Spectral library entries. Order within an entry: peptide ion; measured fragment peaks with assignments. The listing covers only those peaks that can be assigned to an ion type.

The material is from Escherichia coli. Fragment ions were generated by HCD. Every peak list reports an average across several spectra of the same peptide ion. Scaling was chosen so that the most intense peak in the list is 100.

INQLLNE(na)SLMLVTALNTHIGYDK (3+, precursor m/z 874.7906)
101.0710 56 Imm-Q
104.0529 49 Imm-M
110.0714 100 Imm-H
129.1023 58 y1-H2O
130.0868 32 y1-NH3
136.0761 54 Imm-Y
143.1180 19 int(IG-CO)
147.1131 54 y1
171.1133 19 int(IG)
199.1811 21 int(LL-CO)
200.1397 26 a2
211.1078 23 b2-NH3
214.1558 22 int(QL-CO)
227.1761 22 int(LL)
228.1345 88 b2
242.1499 22 int(QL)
243.1097 66 int(NQ)
262.1397 37 y2
339.1675 25 b3-NH3
353.1578 21 int(NTH)
356.1930 89 b3
358.2135 25 int(LML)
482.2238 68 y4
595.3106 50 y5
732.3711 39 y6
833.4187 34 y7
934.4689 27 b8
947.4660 32 y8
1019.5560 29 a9
1047.5457 52 b9
1060.5497 23 y9
1131.5842 21 y10
1150.5957 46 a10
1178.5851 64 b10
1232.6309 34 y11
1263.6814 45 a11
1291.6797 27 b11
Confidence in the match: near certain

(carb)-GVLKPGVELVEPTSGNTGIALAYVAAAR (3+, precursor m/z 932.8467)
136.0759 9 Imm-Y
171.1131 11 int(GI)
172.1082 7 a2
175.1193 24 y1
199.1080 10 int(PT)
200.1033 48 b2
216.0981 7 int(NT)
242.1501 7 int(GIA)
242.1866 17 int(LK)
246.1563 9 y2
254.1501 6 int(PGV)
268.1295 9 int(GVE-H2O)
285.1923 10 a3
286.1399 6 int(GVE)
313.1873 38 b3
317.1935 14 y3
383.1927 12 int(PGVE)
388.2305 22 y4
457.2046 10 int(PTSGN)
487.2991 18 y5
496.2776 14 int(PGVEL)
558.2519 7 int(PTSGNT)
595.3460 17 int(PGVELV)
650.3624 43 y6
721.3993 57 y7
807.9334 6 y17-H2O²⁺
808.4304 10 y17-NH3²⁺
816.9392 21 y17²⁺
823.4673 25 b8
834.4832 52 y8
905.5208 100 y9
936.5504 19 b9
1018.6043 20 y10
1035.6206 14 b10
1075.6262 60 y11
1164.6630 38 b11
1176.6743 20 y12
1290.7177 11 y13
1347.7385 19 y14
1434.7701 13 y15
1615.8525 8 y17-NH3
1632.8717 28 y17
1761.9137 6 y18
Confidence in the match: near certain

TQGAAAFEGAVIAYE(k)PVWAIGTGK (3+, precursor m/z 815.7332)
101.0710 27 Imm-Q
102.0549 20 Imm-E
120.0808 64 Imm-F
129.0657 20 int(GA)
129.1026 38 y1-H2O
130.0864 21 y1-NH3
136.0761 45 Imm-Y
147.1130 30 y1
159.0913 41 Imm-W
169.1336 25 int(PV-CO)
186.0876 22 int(QG)
191.1180 25 int(AF-CO)
197.1290 23 int(PV)
200.1035 47 int(GAA)
202.1187 20 a2
204.1344 38 y2
212.1041 22 b2-H2O
213.0862 14 b2-NH3
219.1133 17 int(AF)
230.1139 100 b2
257.1247 14 int(QGA)
270.1081 17 b3-NH3
271.1403 27 int(GAAA)
287.1355 70 b3
305.1820 20 y3
358.1734 16 b4
362.2033 55 y4
383.2058 14 int(PVW)
454.2473 26 int(PVWA)
475.2892 39 y5
546.3257 28 y6
835.4190 24 y16²⁺
891.4391 14 y17-NH3²⁺
928.5329 23 y9
973.4714 18 y18²⁺
1044.5111 17 y20²⁺
1045.0063 29 y20²⁺ M+1
1108.5459 18 y22²⁺
1329.6290 17 y12
Confidence in the match: near certain